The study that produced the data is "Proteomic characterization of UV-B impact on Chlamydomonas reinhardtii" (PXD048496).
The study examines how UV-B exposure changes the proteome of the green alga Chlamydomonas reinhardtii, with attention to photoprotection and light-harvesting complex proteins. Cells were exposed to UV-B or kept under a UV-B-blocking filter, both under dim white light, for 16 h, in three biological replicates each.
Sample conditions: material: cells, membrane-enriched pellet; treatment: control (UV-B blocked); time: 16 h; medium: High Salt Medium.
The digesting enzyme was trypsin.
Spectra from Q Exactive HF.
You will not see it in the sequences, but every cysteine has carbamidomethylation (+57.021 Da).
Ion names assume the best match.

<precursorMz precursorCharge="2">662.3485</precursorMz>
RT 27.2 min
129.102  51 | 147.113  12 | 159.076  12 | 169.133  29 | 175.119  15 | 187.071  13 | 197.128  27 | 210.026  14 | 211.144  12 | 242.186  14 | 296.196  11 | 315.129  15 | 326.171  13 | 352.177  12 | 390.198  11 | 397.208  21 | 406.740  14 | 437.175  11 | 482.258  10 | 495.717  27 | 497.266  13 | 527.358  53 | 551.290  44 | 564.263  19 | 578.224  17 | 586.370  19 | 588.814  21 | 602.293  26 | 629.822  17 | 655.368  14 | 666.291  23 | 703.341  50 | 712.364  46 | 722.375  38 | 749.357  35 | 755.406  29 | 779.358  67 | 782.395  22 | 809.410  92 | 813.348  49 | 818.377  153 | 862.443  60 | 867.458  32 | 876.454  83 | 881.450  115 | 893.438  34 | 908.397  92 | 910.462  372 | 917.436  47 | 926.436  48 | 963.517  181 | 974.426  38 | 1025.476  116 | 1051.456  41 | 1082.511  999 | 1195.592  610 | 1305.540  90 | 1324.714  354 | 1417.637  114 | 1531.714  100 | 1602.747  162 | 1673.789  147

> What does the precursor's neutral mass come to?
1322.682 Da, obtained as 2 × (m/z − 1.00728).

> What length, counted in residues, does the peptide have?
12 residues.

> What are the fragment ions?
722.375  y6
809.410  y7
910.462  y8
1025.476  y9
1082.511  y10
1195.592  y11
242.186  b2
893.438  y8-NH3
397.208  b4-NH3
497.266  b5-H2O

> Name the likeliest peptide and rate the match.
KLGDTSSLREAF
Confidence in the match: very high